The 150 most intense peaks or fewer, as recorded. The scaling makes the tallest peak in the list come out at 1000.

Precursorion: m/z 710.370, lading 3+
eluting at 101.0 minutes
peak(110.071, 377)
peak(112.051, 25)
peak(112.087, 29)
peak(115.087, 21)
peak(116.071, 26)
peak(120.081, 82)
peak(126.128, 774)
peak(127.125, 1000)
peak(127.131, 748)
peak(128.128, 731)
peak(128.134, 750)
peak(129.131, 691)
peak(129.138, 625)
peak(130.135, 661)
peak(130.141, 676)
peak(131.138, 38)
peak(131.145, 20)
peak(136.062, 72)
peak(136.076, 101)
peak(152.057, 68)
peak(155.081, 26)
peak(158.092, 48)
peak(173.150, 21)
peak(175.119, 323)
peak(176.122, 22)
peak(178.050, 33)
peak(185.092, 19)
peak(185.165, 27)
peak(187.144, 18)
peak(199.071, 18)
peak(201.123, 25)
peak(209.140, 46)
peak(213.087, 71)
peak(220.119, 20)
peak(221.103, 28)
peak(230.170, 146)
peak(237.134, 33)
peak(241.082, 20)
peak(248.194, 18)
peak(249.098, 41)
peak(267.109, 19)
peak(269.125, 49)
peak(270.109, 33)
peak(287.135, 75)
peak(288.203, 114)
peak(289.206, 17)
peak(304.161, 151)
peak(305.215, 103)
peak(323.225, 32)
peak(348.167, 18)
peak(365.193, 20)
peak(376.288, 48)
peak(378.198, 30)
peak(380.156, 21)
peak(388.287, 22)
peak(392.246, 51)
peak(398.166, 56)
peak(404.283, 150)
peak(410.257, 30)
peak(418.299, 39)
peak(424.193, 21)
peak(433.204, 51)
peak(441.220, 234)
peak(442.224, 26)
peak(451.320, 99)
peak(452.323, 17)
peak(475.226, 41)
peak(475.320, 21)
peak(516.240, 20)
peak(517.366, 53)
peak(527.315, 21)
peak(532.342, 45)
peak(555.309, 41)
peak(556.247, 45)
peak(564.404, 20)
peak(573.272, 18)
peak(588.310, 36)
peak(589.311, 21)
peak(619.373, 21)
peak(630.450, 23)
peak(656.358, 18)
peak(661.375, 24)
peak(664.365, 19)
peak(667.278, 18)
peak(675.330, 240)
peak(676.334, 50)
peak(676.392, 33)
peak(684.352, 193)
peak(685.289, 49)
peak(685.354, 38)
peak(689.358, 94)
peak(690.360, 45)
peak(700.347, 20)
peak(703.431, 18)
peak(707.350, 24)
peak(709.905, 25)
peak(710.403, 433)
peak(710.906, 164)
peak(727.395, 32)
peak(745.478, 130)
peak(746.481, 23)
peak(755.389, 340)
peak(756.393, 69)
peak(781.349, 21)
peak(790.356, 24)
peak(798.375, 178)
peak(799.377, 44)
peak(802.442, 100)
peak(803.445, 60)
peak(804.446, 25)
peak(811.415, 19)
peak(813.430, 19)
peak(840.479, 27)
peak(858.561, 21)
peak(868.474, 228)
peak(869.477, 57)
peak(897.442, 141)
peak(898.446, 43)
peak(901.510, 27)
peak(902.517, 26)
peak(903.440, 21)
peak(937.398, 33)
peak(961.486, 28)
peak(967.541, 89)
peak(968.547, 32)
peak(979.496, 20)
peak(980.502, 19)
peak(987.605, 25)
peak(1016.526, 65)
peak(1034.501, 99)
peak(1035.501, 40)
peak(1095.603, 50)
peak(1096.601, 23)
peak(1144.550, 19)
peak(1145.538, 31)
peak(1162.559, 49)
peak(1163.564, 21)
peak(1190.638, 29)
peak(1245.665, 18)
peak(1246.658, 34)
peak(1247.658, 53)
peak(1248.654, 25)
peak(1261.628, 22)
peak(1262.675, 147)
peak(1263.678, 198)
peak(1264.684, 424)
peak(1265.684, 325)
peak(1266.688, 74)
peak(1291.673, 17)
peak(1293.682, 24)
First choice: (+304.21)-SYEALVQHVIEDHER - almost certain, 99%
Modifications: a TMTpro tag on the N-terminus
Explained intensity: 67%
Bond coverage: 14 of 14
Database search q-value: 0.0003
Labelled peaks: 127.125 = reporter ion | 126.128 = reporter ion | 128.134 = reporter ion | 127.131 = reporter ion | 128.128 = reporter ion | 129.131 = reporter ion | 130.141 = reporter ion | 130.135 = reporter ion | 129.138 = reporter ion | 110.071 = imm H | 755.389 = b4 | 175.119 = y1 | 441.220 = y3 | 868.474 = b5 | 684.352 = b3 | 798.375 = y6 | 304.161 = y2 | 897.442 = y7 | 305.215 = tag ion | 136.076 = imm Y | 1034.501 = y8 | 967.541 = b6 | 287.135 = y2-NH3 | 756.393 = b4 iso1 | 869.477 = b5 iso1 | 392.246 = b1 | 1095.603 = b7 | 685.289 = y5 | 1162.559 = y9 | 158.092 = y1-NH3 | 209.140 = int HV-CO | 556.247 = y4 | 799.377 = y6 iso1 | 898.446 = y7 iso1 | 555.309 = b2 | 249.098 = int HE-H2O | 1035.501 = y8 iso1 | 685.354 = b3 iso1 | 131.138 = reporter ion | 237.134 = int HV | 727.395 = a4 | 968.547 = b6 iso1 | 1145.538 = y9-NH3 | 112.087 = imm R-NH3 | 840.479 = a5 | 442.224 = y3 iso1 | 1096.601 = b7 iso1 | 176.122 = y1 iso1 | 1261.628 = y10 | 781.349 = y6-NH3 | 527.315 = a2 | 1163.564 = y9 iso1 | 424.193 = y3-NH3 | 131.145 = reporter ion | 365.193 = int VQH | 1144.550 = y9-H2O | 267.109 = int HE | 667.278 = y5-H2O | 573.272 = y9-NH3^2+ | 656.358 = a3
Further peaks fit a co-eluting peptide: (+304.21)-VILDLEEER, 2+, precursor 710.41. Ions: 433.204 = y3 | 517.366 = b2 | 630.450 = b3 | 675.330 = y5 | 745.478 = b4 | 790.356 = y6 | 858.561 = b5 | 903.440 = y7 | 987.605 = b6 | 1016.526 = y8

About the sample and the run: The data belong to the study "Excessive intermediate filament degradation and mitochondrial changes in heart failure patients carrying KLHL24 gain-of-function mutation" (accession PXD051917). Biological source: Homo sapiens. The protein sample was treated with trypsin for digestion. Mass spectrometer: Orbitrap Exploris 480. Fragmentation method: HCD.